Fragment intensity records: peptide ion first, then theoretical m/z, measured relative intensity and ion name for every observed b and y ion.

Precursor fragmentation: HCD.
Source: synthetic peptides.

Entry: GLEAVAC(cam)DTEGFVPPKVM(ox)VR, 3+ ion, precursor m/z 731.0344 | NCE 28
171.11 256 b2
175.12 26 y1
300.16 260 b3
371.19 313 b4
373.22 9 y6(2+)
421.22 22 y3
421.75 119 y7(2+)
470.26 107 b5
520.29 13 y4
541.30 36 b6
573.33 34 y10(2+)
637.85 26 y11(2+)
648.39 8 y5
688.37 92 y12(2+)
745.44 32 y6
745.89 119 y13(2+)
825.90 376 y14(2+)
842.49 644 y7
861.42 999 y15(2+)
910.96 338 y16(2+)
941.56 83 y8
946.47 238 y17(2+)
1011.00 81 y18(2+)
1145.65 61 y10
1274.69 9 y11

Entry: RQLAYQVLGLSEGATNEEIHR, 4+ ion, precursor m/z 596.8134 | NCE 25
175.12 89 y1
235.15 65 b4(2+)
300.15 76 y7(3+)
316.68 42 b5(2+)
380.71 217 b6(2+)
398.25 55 b3
430.24 238 b7(2+)
469.29 182 b4
486.78 79 b8(2+)
509.26 143 y14(3+)
513.75 88 y9(2+)
515.30 46 b9(2+)
578.27 135 y10(2+)
621.79 298 y11(2+)
632.35 176 b5
678.33 154 y12(2+)
706.84 999 y13(2+)
760.41 351 b6
763.38 494 y14(2+)
812.92 195 y15(2+)
859.48 368 b7
898.44 77 y7
1026.50 66 y9
1029.58 46 b9

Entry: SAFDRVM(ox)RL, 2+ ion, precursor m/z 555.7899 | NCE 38
132.10 179 y1
159.08 999 b2
288.20 206 y2
306.14 87 b3
345.71 327 y5(2+)
421.17 71 b4
435.24 50 y3
490.24 233 b8(2+)
534.31 103 y4
577.27 454 b5
676.34 261 b6
823.38 83 b7

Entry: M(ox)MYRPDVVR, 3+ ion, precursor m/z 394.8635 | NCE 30
175.12 291 y1
274.19 133 y2
279.08 8 b2
293.17 89 y5(2+)
299.63 10 b4(2+)
371.22 178 y6(2+)
373.26 312 y3
452.75 999 y7(2+)
488.28 91 y4
518.27 440 y8(2+)
585.34 337 y5